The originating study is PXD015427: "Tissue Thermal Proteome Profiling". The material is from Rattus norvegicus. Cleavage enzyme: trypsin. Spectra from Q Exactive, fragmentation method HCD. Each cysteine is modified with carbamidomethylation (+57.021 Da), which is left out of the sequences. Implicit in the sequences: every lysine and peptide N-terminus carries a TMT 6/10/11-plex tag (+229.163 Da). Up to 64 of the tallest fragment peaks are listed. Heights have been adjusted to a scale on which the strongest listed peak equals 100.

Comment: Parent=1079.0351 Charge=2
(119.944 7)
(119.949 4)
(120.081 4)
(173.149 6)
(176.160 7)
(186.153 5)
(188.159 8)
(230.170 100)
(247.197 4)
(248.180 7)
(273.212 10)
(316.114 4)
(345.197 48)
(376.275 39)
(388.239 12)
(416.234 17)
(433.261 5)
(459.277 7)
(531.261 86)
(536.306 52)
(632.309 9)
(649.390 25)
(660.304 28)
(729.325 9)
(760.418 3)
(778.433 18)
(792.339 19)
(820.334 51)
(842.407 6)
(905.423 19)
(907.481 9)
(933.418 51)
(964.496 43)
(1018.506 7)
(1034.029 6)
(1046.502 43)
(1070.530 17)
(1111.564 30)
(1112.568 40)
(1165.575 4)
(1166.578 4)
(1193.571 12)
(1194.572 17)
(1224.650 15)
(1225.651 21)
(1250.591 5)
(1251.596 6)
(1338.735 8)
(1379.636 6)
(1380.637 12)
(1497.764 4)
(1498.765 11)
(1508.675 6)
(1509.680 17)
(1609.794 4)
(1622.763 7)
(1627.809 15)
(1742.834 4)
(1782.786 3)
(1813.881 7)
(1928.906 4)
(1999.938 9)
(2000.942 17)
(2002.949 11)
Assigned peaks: 230.170 whole tag, 531.261 b3, 536.306 y2, 820.334 b5, 933.418 b6, 345.197 b1, 964.496 y6, 1046.502 b7, 1112.568 y7 iso1, 376.275 y1, 1111.564 y7, 660.304 b4, 649.390 y3, 1225.651 y8 iso1, 792.339 a5, 905.423 a6, 778.433 y4, 416.234 b2, 1194.572 b8 iso1, 1070.530 prec-NH3^2+, 1224.650 y8, 388.239 a2, 1193.571 b8, 907.481 y5, 632.309 a4, 1018.506 a7, 1251.596 b9 iso1, 1508.675 b11, 1379.636 b10, 1250.591 b9, 1166.578 a8 iso1, 120.081 F immonium, 316.114 int(ADE), 1497.764 y10, 1165.575 a8, 760.418 y4-H2O
Leading candidate: DADECLLFGEEICK - very high, 99%
Modifications: only the fixed ones
Mass error: +1.0 ppm
Backbone bonds with an ion: 13 of 13
Source protein: Latent-transforming growth factor beta-binding protein 1 (Ltbp1, Q00918)
Position in protein: 1415-1428
Organism: Rattus norvegicus
Observed mass: 2156.056 Da
Residues whose order the peaks leave open: none